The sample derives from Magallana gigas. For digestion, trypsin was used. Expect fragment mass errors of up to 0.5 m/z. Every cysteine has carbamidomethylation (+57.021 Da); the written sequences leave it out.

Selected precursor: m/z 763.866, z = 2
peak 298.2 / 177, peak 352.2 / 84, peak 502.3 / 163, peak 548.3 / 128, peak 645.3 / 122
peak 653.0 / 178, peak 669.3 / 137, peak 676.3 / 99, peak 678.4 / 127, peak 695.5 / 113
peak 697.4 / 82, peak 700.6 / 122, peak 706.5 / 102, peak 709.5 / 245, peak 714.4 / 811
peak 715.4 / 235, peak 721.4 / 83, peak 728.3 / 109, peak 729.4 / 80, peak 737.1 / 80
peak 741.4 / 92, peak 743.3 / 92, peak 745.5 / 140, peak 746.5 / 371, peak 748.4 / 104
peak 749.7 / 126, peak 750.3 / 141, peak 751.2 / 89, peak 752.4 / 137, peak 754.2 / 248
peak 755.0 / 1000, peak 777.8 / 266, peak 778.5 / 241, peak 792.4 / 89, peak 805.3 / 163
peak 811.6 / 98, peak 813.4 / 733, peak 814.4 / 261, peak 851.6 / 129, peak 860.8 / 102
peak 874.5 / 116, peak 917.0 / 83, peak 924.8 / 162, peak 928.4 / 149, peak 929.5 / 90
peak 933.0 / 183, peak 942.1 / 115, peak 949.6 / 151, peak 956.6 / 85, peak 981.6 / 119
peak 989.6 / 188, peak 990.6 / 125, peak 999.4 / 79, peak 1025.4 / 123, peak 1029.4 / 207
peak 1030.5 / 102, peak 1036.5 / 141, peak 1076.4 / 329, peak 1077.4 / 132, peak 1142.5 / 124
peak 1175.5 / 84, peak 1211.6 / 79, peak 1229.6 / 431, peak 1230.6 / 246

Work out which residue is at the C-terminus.
Arginine, R.

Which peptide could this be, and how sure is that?
HCSLTDVPDDVLR
Assignment confidence: confident

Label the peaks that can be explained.
298.2 -> b2, 502.3 -> y4, 695.5 -> y12++, 697.4 -> y6-NH3, 714.4 -> y6, 715.4 -> y6 M+1, 755.0 -> parent-H2O++, 813.4 -> y7, 814.4 -> y7 M+1, 928.4 -> y8, 929.5 -> y8 M+1, 1025.4 -> b9, 1029.4 -> y9, 1030.5 -> y9 M+1, 1142.5 -> y10, 1229.6 -> y11, 1230.6 -> y11 M+1

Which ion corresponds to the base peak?
m/z: 755.0 | Ion: parent-H2O++ | Description: the whole peptide after loss of water